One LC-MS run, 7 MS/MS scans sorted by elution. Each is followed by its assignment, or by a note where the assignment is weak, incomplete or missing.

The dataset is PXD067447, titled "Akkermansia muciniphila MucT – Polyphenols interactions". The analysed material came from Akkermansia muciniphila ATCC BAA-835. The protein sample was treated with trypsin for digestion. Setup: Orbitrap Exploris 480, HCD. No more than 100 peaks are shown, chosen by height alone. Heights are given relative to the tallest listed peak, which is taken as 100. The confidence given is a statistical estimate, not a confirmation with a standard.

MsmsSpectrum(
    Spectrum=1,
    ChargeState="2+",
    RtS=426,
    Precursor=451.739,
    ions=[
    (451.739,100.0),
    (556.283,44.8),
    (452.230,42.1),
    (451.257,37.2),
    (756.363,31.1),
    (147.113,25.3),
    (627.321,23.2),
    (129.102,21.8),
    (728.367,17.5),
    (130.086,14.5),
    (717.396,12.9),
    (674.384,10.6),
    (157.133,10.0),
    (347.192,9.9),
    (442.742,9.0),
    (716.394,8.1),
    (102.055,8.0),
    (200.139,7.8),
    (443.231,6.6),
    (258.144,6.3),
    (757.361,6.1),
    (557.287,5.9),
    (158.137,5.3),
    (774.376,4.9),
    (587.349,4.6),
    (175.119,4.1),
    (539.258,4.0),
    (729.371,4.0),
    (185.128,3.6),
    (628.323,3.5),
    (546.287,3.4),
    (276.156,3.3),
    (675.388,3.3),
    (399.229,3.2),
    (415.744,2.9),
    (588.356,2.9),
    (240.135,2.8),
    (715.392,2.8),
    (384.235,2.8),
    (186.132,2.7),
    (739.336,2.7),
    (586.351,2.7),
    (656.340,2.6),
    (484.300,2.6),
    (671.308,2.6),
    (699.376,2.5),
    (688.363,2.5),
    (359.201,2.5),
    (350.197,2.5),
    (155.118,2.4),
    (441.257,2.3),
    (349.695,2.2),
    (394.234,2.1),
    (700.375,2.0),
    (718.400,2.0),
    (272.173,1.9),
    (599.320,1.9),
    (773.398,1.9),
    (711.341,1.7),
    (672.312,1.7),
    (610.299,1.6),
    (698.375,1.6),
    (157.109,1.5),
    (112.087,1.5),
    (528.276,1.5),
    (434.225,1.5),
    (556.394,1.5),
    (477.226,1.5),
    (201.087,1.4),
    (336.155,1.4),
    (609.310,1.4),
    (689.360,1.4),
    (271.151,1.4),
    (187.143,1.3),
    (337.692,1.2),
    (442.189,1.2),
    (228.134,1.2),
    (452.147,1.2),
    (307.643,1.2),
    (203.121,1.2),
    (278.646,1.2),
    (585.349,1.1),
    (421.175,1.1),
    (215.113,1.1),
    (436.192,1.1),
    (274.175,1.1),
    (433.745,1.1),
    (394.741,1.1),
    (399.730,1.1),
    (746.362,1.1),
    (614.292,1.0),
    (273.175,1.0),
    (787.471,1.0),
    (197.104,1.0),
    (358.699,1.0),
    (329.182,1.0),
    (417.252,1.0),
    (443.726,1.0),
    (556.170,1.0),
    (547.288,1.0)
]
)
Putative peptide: RNIGDAEK (confidence 99%)
Calculated mass: 901.4617 Da; Matched intensity: 58%; Order not fixed by the main ion series: none
Peak assignments: 147.113 y1; 276.156 y2; 347.192 y3; 746.362 y7; 271.151 b2; 384.235 b3; 441.257 b4; 556.283 b5; 278.646 b5^2+; 627.321 b6; 756.363 b7; 129.102 y1-18; 130.086 y1-17; 258.144 y2-18; 329.182 y3-18; 539.258 b5-17; 609.310 b6-18; 610.299 b6-17; 739.336 b7-17; 728.367 a7; 451.739 p^2+; 200.139 internal NI-28; 201.087 internal AE; 228.134 internal NI; 102.055 imm E; 112.087 imm R-17; 557.287 b5 isotope; 628.323 b6 isotope; 729.371 a7 isotope; 757.361 b7 isotope

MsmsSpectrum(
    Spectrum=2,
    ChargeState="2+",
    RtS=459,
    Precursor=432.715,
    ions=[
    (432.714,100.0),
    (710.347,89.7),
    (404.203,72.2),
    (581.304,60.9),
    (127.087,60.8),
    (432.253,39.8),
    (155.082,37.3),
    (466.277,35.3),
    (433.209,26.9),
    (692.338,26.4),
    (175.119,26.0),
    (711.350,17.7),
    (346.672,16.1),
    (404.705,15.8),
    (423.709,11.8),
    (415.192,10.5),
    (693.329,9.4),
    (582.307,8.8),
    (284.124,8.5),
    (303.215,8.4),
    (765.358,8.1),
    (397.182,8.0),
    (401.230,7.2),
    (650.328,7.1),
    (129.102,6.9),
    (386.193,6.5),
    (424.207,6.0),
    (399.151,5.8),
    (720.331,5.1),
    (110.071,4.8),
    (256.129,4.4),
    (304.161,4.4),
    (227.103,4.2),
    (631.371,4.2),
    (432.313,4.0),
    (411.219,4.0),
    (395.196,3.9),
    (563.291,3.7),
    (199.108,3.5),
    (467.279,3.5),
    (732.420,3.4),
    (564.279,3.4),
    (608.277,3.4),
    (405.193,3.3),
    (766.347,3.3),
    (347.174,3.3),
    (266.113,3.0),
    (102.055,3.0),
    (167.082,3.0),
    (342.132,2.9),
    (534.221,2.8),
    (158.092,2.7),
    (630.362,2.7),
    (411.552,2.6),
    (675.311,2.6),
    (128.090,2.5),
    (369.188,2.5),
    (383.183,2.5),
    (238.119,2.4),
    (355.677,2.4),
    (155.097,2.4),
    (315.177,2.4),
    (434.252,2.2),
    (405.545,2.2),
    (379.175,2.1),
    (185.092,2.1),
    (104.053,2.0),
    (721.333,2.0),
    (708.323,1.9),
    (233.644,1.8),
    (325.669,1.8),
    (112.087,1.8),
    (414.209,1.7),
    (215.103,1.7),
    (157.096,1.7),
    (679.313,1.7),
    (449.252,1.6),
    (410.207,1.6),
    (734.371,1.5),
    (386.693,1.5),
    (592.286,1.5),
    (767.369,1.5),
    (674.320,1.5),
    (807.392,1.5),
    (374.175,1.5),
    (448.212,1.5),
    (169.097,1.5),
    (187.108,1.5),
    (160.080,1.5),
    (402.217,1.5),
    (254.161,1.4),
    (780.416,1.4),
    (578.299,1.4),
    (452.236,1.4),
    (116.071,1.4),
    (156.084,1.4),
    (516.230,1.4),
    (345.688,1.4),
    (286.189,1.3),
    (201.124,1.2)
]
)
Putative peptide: GPEDYKR (confidence 99%)
Calculated mass: 863.4137 Da; Matched intensity: 73%; Order not fixed by the main ion series: none
Peak assignments: 175.119 y1; 303.215 y2; 466.277 y3; 581.304 y4; 710.347 y5; 355.677 y5^2+; 807.392 y6; 404.203 y6^2+; 155.082 b2; 284.124 b3; 399.151 b4; 158.092 y1-17; 286.189 y2-17; 449.252 y3-17; 563.291 y4-18; 564.279 y4-17; 692.338 y5-18; 346.672 y5-18^2+; 395.196 y6-18^2+; 266.113 b3-18; 127.087 a2; 256.129 a3; 423.709 p-18^2+; 432.714 p^2+; 199.108 internal PE-28; 227.103 internal PE; 342.132 internal PED; 102.055 imm E; 112.087 imm R-17; 128.090 a2 isotope; 156.084 b2 isotope; 347.174 y5-18^2+ isotope; 404.705 y6^2+ isotope; 424.207 p-18^2+ isotope; 467.279 y3 isotope; 582.307 y4 isotope; 711.350 y5 isotope

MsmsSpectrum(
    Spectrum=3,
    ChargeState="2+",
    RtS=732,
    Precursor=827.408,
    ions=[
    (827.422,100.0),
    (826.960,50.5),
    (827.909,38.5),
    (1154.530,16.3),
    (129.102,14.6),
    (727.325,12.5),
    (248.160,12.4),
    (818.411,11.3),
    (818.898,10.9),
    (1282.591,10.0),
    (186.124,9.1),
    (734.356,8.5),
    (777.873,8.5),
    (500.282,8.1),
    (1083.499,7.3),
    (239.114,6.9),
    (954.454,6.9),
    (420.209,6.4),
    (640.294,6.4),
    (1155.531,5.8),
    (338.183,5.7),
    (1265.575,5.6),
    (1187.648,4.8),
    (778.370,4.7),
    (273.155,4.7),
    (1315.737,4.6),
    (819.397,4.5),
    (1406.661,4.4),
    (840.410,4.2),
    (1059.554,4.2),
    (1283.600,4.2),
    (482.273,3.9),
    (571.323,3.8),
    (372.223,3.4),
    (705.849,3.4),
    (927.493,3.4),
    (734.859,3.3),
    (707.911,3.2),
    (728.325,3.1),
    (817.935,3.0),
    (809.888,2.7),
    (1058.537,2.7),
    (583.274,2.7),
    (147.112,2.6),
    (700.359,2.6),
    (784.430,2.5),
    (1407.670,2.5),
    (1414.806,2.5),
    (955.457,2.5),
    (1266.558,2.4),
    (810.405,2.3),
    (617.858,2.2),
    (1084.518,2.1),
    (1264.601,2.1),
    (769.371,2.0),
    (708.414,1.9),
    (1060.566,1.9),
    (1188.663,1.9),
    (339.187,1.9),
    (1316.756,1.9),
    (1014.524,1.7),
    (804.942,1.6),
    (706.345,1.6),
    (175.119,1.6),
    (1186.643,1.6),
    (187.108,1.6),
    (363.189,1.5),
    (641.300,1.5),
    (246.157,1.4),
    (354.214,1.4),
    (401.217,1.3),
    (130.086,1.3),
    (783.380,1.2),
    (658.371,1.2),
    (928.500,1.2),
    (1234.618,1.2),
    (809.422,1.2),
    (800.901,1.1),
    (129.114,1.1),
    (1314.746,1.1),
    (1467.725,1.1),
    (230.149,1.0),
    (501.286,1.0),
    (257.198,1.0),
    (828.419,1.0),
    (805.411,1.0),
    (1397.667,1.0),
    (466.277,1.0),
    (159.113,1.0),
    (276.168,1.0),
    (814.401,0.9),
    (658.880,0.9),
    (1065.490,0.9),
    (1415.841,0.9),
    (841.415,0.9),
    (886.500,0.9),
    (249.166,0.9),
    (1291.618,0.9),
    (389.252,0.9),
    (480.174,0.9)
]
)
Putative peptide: VSGKQAENISGYGDTK (confidence 99%)
Calculated mass: 1652.8006 Da; Matched intensity: 48%; Order not fixed by the main ion series: none
Peak assignments: 147.112 y1; 248.160 y2; 363.189 y3; 420.209 y4; 583.274 y5; 640.294 y6; 727.325 y7; 840.410 y8; 954.454 y9; 1083.499 y10; 1154.530 y11; 1282.591 y12; 705.849 y13^2+; 1467.725 y14; 734.356 y14^2+; 777.873 y15^2+; 187.108 b2; 372.223 b4; 500.282 b5; 571.323 b6; 700.359 b7; 814.401 b8; 927.493 b9; 1014.524 b10; 1234.618 b12; 1291.618 b13; 1406.661 b14; 129.102 y1-18; 130.086 y1-17; 230.149 y2-18; 1065.490 y10-18; 1264.601 y12-18; 1265.575 y12-17; 769.371 y15-17^2+; 354.214 b4-18; 482.273 b5-18; 159.113 a2; 818.411 p-18^2+; 818.898 p-17^2+; 186.124 internal GK; 273.155 internal SGK; 401.217 internal SGKQ; 249.166 y2 isotope; 501.286 b5 isotope; 641.300 y6 isotope; 706.345 y13^2+ isotope; 728.325 y7 isotope; 734.859 y14^2+ isotope; 778.370 y15^2+ isotope; 819.397 p-17^2+ isotope; 841.415 y8 isotope; 928.500 b9 isotope; 955.457 y9 isotope; 1155.531 y11 isotope; 1283.600 y12 isotope; 1407.670 b14 isotope

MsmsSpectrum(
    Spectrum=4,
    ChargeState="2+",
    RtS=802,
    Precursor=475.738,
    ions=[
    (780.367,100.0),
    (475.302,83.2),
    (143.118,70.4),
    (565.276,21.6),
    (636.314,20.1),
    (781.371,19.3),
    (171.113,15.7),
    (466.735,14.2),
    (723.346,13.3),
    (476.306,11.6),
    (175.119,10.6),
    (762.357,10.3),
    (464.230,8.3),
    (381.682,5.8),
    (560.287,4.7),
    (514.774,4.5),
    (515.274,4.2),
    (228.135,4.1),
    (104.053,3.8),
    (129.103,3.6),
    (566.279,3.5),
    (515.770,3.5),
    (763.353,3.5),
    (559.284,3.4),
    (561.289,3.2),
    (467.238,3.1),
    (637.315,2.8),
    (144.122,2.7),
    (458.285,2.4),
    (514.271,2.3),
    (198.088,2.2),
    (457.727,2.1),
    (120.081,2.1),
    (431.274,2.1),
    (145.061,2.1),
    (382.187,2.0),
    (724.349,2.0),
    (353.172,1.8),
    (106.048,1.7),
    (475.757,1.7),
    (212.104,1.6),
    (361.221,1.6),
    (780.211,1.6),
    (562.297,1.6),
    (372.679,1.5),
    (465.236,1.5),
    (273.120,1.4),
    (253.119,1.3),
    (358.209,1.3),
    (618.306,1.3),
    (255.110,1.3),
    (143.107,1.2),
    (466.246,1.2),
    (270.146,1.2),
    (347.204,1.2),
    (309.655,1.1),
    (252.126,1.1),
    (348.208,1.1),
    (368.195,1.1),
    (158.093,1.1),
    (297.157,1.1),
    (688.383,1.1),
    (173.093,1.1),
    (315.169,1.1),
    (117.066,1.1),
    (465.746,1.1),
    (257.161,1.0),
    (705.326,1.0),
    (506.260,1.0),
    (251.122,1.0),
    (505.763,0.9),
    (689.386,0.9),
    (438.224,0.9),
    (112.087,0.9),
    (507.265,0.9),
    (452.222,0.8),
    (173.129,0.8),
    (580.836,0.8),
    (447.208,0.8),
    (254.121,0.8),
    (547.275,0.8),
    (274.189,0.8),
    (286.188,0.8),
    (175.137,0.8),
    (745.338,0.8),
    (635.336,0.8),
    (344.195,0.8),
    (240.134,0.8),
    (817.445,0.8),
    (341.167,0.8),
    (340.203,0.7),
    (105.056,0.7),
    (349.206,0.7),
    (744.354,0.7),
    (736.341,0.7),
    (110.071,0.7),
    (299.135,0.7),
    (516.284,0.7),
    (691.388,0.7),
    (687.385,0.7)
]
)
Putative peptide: GIGSATCSVR (confidence 80%) or GLGSATCSVR (confidence 10%)
Peak assignments (first sequence): 175.119 y1; 274.189 y2; 361.221 y3; 464.230 y4; 565.276 y5; 636.314 y6; 723.346 y7; 780.367 y8; 171.113 b2; 228.135 b3; 315.169 b4; 158.093 y1-17; 257.161 y2-17; 344.195 y3-17; 618.306 y6-18; 309.655 y6-18^2+; 353.172 y7-18^2+; 762.357 y8-18; 381.682 y8-18^2+; 438.224 y9-18^2+; 297.157 b4-18; 368.195 b5-18; 143.118 a2; 466.735 p-18^2+; 117.066 internal GS-28; 145.061 internal GS; 173.093 internal AT; 112.087 imm R-17; 144.122 a2 isotope; 382.187 y8-18^2+ isotope; 465.236 y4 isotope; 467.238 p-18^2+ isotope; 566.279 y5 isotope; 637.315 y6 isotope; 724.349 y7 isotope; 763.353 y8-18 isotope; 781.371 y8 isotope

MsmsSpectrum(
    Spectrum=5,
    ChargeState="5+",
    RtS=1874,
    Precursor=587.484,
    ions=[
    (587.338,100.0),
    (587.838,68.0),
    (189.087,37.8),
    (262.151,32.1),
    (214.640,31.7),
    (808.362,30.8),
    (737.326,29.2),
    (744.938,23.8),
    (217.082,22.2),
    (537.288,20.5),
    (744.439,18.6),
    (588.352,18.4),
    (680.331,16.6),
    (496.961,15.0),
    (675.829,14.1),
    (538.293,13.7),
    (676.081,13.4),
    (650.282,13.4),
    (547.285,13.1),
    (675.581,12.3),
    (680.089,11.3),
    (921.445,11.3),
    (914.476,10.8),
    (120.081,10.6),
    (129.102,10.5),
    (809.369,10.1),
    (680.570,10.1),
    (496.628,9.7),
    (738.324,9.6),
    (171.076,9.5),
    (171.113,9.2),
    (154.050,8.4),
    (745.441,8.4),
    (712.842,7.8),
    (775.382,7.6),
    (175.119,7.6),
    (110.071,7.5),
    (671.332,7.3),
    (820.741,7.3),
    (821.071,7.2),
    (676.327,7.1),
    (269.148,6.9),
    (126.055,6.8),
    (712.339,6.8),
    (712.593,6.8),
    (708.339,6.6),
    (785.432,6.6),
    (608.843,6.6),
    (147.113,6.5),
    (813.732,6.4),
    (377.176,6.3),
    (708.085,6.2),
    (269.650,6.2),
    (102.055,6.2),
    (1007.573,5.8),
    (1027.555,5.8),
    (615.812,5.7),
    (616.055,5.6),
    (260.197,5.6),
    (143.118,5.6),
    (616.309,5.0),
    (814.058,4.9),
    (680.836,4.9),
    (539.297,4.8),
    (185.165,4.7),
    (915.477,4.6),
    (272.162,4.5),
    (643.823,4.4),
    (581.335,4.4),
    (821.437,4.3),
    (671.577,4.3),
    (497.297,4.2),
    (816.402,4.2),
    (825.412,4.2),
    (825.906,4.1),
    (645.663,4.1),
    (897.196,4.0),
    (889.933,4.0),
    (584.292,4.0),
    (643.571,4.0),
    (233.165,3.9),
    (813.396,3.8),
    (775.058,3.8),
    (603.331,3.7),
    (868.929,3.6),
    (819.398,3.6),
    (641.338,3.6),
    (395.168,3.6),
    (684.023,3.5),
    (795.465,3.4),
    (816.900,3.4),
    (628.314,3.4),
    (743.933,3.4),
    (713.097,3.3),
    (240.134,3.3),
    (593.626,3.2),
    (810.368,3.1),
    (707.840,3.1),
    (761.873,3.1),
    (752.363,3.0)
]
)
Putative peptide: SEEQHGSEENGGIRINKFLASCGIDSR (confidence 99%)
Calculated mass: 2932.3733 Da; Matched intensity: 26%; Order not fixed by the main ion series: S1-E2, E3-Q4, G6-E8, E9-F18, S21-C22, G23-I24
Peak assignments: 175.119 y1; 262.151 y2; 377.176 y3; 547.285 y5; 737.326 y7; 808.362 y8; 921.445 y9; 684.023 y19^3+; 775.058 y22^3+; 820.741 y23^3+; 217.082 b2; 189.087 a2; 272.162 internal LAS; 395.168 internal EQH; 102.055 imm E; 110.071 imm H; 120.081 imm F; 738.324 y7 isotope; 809.369 y8 isotope; 810.368 y8 2nd isotope; 821.071 y23^3+ isotope

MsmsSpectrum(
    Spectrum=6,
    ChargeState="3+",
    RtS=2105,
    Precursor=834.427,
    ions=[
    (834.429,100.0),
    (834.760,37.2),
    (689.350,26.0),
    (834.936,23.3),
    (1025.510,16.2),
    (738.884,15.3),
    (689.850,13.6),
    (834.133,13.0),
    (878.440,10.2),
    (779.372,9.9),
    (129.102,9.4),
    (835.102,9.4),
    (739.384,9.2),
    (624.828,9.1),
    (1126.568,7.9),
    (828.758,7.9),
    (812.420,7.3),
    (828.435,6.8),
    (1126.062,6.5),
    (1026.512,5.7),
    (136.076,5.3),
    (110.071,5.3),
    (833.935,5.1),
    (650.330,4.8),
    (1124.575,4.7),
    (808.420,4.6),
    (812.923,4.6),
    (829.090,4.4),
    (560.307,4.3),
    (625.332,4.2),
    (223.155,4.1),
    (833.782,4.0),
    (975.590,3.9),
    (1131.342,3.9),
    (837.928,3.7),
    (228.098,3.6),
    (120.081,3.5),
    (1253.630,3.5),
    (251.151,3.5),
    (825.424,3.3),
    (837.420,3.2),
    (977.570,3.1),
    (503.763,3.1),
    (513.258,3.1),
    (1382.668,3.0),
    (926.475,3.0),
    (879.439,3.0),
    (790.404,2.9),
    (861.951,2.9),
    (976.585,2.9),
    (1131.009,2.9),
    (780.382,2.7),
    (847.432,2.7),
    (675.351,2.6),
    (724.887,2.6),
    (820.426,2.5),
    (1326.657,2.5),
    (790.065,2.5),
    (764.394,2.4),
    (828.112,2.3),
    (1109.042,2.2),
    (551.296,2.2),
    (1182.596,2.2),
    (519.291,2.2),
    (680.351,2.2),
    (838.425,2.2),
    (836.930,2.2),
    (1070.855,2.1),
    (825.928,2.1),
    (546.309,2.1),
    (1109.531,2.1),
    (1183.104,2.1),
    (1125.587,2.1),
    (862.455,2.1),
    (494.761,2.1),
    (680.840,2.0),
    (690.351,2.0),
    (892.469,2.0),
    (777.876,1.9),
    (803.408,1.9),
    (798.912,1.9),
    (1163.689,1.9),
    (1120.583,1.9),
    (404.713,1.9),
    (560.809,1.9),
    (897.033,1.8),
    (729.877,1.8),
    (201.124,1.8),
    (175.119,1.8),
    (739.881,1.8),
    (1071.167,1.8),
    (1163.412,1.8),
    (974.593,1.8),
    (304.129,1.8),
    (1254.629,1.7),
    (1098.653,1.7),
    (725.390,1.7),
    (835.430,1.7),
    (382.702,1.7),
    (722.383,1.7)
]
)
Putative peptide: HIYRHTPTLEEVFVEMTRKD (confidence 99%)
Calculated mass: 2500.2533 Da; Matched intensity: 70%; Order not fixed by the main ion series: Y3-T6, P7-T8, T17-D20
Peak assignments: 519.291 y4; 650.330 y5; 779.372 y6; 878.440 y7; 1025.510 y8; 513.258 y8^2+; 1124.575 y9; 1253.630 y10; 1382.668 y11; 847.432 y14^2+; 1126.062 y18^2+; 1182.596 y19^2+; 251.151 b2; 808.420 b6; 404.713 b6^2+; 503.763 b8^2+; 560.307 b9^2+; 624.828 b10^2+; 689.350 b11^2+; 738.884 b12^2+; 812.420 b13^2+; 861.951 b14^2+; 926.475 b15^2+; 494.761 b8-18^2+; 551.296 b9-18^2+; 680.351 b11-18^2+; 680.840 b11-17^2+; 729.877 b12-18^2+; 803.408 b13-18^2+; 223.155 a2; 828.758 p-17^3+; 834.429 p^3+; 110.071 imm H; 120.081 imm F; 136.076 imm Y; 560.809 b9^2+ isotope; 625.332 b10^2+ isotope; 689.850 b11^2+ isotope; 690.351 b11^2+ 2nd isotope; 739.384 b12^2+ isotope; 739.881 b12^2+ 2nd isotope; 780.382 y6 isotope; 812.923 b13^2+ isotope; 829.090 p-17^3+ isotope; 834.760 p^3+ isotope; 862.455 b14^2+ isotope; 879.439 y7 isotope; 1026.512 y8 isotope; 1125.587 y9 isotope; 1126.568 y18^2+ isotope; 1183.104 y19^2+ isotope; 1254.629 y10 isotope

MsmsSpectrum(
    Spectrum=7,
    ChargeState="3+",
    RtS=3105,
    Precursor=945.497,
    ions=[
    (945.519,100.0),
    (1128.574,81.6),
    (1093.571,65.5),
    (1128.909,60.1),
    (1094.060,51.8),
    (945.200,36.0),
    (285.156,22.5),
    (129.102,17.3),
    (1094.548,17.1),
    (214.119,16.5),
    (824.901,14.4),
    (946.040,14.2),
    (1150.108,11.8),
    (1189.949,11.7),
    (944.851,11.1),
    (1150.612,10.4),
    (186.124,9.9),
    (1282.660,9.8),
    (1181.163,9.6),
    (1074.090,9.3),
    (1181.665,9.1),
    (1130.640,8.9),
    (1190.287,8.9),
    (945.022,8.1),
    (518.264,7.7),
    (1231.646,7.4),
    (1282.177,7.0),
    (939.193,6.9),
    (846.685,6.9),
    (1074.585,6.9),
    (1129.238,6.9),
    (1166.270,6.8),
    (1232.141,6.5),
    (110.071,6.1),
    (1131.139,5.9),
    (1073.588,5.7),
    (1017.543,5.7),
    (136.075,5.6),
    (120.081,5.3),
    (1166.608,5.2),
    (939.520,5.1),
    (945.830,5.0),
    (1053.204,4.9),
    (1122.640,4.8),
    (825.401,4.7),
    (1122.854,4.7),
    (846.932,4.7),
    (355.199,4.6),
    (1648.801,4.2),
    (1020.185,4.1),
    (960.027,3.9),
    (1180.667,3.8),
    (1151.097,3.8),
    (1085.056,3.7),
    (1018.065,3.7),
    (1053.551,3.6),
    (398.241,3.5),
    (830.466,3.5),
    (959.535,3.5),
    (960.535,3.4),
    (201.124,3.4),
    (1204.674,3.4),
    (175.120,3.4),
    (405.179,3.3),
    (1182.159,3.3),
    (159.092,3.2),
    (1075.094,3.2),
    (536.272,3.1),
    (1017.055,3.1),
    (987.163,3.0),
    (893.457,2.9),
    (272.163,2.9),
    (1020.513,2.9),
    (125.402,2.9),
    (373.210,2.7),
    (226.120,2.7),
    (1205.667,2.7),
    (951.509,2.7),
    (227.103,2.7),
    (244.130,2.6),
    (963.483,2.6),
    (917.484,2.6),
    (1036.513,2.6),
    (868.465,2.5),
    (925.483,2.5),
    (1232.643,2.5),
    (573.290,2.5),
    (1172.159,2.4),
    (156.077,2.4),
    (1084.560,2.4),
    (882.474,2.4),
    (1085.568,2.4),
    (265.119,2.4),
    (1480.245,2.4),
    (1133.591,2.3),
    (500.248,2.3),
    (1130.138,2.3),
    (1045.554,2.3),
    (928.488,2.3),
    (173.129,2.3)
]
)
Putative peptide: SAITYIPNTAETAYYGLLEGLRVYR (confidence 90%)
Calculated mass: 2833.4650 Da; Matched intensity: 17%; Order not fixed by the main ion series: S1-I3, P7-Y24
Peak assignments: 175.120 y1; 1093.571 y19^2+; 1150.108 y20^2+; 1231.646 y21^2+; 1282.177 y22^2+; 272.163 b3; 373.210 b4; 536.272 b5; 893.457 y15-17^2+; 928.488 y16-18^2+; 1036.513 y18-17^2+; 1084.560 y19-18^2+; 1085.056 y19-17^2+; 355.199 b4-18; 518.264 b5-18; 136.075 imm Y; 1150.612 y20^2+ isotope; 1232.141 y21^2+ isotope; 1232.643 y21^2+ 2nd isotope